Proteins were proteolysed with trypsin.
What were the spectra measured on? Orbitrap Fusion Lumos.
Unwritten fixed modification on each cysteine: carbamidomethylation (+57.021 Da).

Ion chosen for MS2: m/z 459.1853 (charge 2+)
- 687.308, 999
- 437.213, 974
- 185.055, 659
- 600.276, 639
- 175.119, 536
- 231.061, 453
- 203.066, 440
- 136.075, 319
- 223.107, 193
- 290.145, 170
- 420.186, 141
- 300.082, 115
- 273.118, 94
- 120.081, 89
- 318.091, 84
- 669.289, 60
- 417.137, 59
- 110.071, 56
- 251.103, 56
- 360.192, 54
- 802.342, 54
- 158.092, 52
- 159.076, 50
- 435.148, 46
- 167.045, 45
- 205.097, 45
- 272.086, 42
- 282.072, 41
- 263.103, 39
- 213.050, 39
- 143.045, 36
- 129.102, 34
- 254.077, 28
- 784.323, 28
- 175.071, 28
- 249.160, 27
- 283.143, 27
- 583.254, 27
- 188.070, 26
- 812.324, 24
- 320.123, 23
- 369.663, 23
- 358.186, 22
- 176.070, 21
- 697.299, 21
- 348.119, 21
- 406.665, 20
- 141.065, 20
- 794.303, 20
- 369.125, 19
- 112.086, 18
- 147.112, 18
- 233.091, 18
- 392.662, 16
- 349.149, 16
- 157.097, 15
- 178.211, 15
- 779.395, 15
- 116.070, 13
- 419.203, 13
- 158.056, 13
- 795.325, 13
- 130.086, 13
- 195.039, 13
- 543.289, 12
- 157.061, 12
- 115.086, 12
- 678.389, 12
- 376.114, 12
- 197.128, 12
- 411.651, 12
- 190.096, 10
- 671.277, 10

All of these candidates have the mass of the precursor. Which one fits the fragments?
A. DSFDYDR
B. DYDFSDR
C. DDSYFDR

C
Series b and y, matched ions: 4 for A, 3 for B and 8 for C.

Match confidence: confident, 99%
Annotated peaks: 112.086 imm(R-NH3), 120.081 imm(F), 136.075 imm(Y), 158.092 y1-NH3, 175.119 y1, 203.066 a2, 213.050 b2-H2O, 223.107 internal SY-CO, 231.061 b2, 233.091 internal SY-H2O, 251.103 internal SY, 263.103 internal FD, 273.118 y2-NH3, 290.145 y2, 300.082 b3-H2O, 318.091 b3, 392.662 y6-H2O++, 419.203 y3-H2O, 420.186 y3-NH3, 437.213 y3, 583.254 y4-NH3, 600.276 y4, 687.308 y5, 784.323 y6-H2O, 802.342 y6